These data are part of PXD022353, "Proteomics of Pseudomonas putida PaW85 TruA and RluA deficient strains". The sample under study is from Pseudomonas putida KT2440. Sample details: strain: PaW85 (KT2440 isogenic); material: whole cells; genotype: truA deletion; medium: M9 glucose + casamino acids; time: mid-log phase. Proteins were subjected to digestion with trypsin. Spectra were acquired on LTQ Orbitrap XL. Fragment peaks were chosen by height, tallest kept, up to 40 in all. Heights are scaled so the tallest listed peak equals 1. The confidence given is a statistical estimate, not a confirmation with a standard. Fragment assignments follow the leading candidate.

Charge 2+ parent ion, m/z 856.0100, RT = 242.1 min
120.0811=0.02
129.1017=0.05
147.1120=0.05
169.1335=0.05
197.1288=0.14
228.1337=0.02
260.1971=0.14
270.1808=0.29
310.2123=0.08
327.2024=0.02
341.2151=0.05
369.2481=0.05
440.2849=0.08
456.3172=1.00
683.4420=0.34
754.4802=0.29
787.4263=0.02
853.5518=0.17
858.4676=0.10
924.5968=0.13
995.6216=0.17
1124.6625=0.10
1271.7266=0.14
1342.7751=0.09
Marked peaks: 120.0811 is imm. F | 129.1017 is a2 | 147.1120 is y1 | 169.1335 is int. PV-CO | 197.1288 is int. PV | 228.1337 is int. VAG | 260.1971 is y2 | 270.1808 is b3 | 310.2123 is int. IPV | 369.2481 is b4 | 440.2849 is b5 | 456.3172 is y4 | 683.4420 is y7 | 754.4802 is y8 | 787.4263 is b8 | 853.5518 is y9 | 858.4676 is b9 | 995.6216 is y11 | 1124.6625 is y12 | 1271.7266 is y13 | 1342.7751 is y14
Interpretation: GVIVAFEAAVAGGIPVIK - 99%
Modifications: none
Chemical formula: C81H135N19O21
Monoisotopic mass: 1710.0080 Da
Error: -1.5 ppm
Matched intensity: 94%
Cleavages seen: 12 of 17
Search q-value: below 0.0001
Protein's organism: Pseudomonas putida
Observed mass: 1710.005 Da
Residues the ladder does not order: G1-I3, G12-I14, P15-V16